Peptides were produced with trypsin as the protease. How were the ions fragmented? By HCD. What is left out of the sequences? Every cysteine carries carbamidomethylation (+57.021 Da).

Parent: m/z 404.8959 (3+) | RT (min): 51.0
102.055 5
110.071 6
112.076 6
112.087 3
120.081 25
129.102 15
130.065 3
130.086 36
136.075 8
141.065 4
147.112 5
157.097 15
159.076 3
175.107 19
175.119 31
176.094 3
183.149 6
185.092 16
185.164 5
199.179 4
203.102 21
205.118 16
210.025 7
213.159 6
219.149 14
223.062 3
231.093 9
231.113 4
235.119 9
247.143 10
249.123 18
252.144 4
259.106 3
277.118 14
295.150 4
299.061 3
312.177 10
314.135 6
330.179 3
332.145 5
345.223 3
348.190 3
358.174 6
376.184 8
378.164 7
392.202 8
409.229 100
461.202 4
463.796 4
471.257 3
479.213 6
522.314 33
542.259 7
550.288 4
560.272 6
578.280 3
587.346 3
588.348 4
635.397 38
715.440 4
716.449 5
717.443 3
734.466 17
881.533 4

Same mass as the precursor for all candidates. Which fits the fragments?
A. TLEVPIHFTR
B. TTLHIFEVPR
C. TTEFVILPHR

C; TTEFVILPHR. b and y ions matched to peaks: 1 for A, 3 for B and 12 for C.

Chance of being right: 99%
Marked peaks: imm. E (102.055), imm. H (110.071), imm. R-NH3 (112.087), imm. F (120.081), a2 (175.107), y1 (175.119), b2-H2O (185.092), internal-VI-CO (185.164), b2 (203.102), y3^2 (205.118), internal-VI (213.159), internal-FV-CO (219.149), internal-PH (235.119), internal-FV (247.143), internal-EF-CO (249.123), internal-EF-H2O (259.106), internal-EF (277.118), y2-NH3 (295.150), y2 (312.177), b3-H2O (314.135), b3 (332.145), internal-EFV-H2O (358.174), internal-EFV (376.184), internal-TEF (378.164), y3-NH3 (392.202), y3 (409.229), b4-H2O (461.202), b4 (479.213), y4 (522.314), a5 (550.288), b5-H2O (560.272), b5 (578.280), y5 (635.397), y6-NH3 (717.443), y6 (734.466), y7 (881.533)